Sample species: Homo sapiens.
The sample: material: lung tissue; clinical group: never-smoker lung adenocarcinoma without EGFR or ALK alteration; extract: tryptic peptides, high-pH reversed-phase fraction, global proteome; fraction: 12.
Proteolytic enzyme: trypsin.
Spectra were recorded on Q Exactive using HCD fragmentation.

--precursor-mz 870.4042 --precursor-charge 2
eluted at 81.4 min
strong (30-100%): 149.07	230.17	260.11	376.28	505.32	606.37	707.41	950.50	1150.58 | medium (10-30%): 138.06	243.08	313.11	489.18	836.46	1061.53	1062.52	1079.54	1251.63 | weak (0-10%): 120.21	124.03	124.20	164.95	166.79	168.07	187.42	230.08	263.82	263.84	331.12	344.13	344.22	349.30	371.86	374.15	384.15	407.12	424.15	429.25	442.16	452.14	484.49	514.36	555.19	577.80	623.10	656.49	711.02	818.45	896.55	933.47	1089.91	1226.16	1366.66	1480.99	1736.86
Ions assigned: 707.41 -> y(4), 376.28 -> y(1), 950.50 -> y(6), 606.37 -> y(3), 230.17 -> tag ion, 260.11 -> b(2), 505.32 -> y(2), 1150.58 -> y(8), 836.46 -> y(5), 1079.54 -> y(7), 313.11 -> int(NDT-H2O), 1061.53 -> y(7)-H2O, 243.08 -> b(2)-NH3, 1251.63 -> y(9), 1062.52 -> y(7)-NH3, 489.18 -> b(4), 374.15 -> b(3), 818.45 -> y(5)-H2O, 933.47 -> y(6)-NH3, 1366.66 -> y(10), 331.12 -> int(NDT), 230.08 -> int(ND)
Shortlist:
- MQNDTAENETTEK(+229.16) | 0.99
Mods: a TMT 6/10/11-plex tag on K13; Molecular formula: C66[13C]4H115N18[15N]O30S; Monoisotopic mass: 1738.7882 Da; Mass error: +3.2 ppm; Explained intensity: 74%; Bonds covered: 11 of 12; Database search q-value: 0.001; Observed mass: 1738.794 Da; Order taken from the database: M1-Q2